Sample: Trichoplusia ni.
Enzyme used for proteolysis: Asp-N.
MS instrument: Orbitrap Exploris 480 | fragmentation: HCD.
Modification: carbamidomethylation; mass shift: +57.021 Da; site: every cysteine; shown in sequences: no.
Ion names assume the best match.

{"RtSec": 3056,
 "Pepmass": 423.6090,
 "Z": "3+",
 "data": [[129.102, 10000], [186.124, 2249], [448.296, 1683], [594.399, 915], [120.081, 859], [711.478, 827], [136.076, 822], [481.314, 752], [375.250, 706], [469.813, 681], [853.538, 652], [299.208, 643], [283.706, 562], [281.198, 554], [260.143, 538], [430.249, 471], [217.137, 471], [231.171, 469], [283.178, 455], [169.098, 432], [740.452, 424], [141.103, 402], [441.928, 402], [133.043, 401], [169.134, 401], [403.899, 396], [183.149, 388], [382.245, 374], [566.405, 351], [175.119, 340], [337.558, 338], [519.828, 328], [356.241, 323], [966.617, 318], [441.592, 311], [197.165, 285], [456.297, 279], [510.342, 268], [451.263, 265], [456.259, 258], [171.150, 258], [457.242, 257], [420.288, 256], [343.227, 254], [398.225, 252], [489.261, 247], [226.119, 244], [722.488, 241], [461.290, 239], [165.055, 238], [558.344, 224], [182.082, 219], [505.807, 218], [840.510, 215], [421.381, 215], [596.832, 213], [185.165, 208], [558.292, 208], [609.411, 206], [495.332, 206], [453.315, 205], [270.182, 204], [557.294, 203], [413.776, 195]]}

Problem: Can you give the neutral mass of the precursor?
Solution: 1267.805 Da, from (m/z − 1.00728) × 3.

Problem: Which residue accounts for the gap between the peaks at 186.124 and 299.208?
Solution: A gap of 113.084 fits leucine or isoleucine (L/I), residue mass 113.084.

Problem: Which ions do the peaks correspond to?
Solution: 231.171 = y2, 711.478 = y7, 356.241 = y7++, 420.288 = y8++, 186.124 = b2, 299.208 = b3, 430.249 = b4, 558.344 = b5, 840.510 = b8, 519.828 = b10++, 169.098 = b2-NH3, 281.198 = b3-H2O, 141.103 = b3-H2O++, 461.290 = b9-H2O++, 283.178 = int. KPG, 382.245 = int. PGKV, 481.314 = int. PGKVV, 594.399 = int. PGKVVL

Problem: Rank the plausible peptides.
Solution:
#1 GKIMKPGKVVLV - 99%

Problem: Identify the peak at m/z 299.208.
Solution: The ion at m/z 299.208 is b3, corresponding to the first 3 residues (GKI), charge 1+.

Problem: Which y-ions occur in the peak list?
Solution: y2, y7 and y8.

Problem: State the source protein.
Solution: 60S ribosomal protein L27 (LOC113502118, A0A7E5WF28), residues 2 to 13.

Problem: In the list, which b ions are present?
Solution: b2, b3, b4, b5, b8 and b10.